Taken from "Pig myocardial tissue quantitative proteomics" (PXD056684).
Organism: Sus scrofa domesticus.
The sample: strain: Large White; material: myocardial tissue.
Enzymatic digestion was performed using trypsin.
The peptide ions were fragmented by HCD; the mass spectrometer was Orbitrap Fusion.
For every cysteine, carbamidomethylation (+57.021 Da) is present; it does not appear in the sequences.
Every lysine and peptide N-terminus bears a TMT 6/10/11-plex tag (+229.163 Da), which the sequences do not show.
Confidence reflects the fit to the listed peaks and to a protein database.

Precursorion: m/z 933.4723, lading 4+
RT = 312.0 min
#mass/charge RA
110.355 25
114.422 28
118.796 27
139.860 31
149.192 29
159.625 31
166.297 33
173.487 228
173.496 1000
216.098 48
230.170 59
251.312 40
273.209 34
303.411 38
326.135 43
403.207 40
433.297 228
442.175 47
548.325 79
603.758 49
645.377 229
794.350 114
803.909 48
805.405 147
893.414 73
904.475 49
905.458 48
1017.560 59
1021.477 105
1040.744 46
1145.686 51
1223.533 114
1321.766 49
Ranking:
1) NYDGDVQSDILAQGFGSLGLM[Oxidation]TSVLVCPDGK, probable
Mods: oxidation on M21
Molecular formula: C156[13C]8H262N38[15N]2O54S2
Calculated mass: 3729.8636 Da
Precursor mass error: -0.9 ppm
Backbone bonds with an ion: 10 of 30
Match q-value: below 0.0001
Measured neutral mass: 3729.860 Da
Labelled peaks:
| m/z | ion |
|---|---|
| 230.170 | intact tag |
| 403.207 | y5 2+ |
| 433.297 | y2 |
| 548.325 | y3 |
| 645.377 | y4 |
| 794.350 | b5 |
| 805.405 | y5 |
| 893.414 | b6 |
| 904.475 | y6 |
| 1017.560 | y7 |
| 1021.477 | b7 |
| 1223.533 | b9 |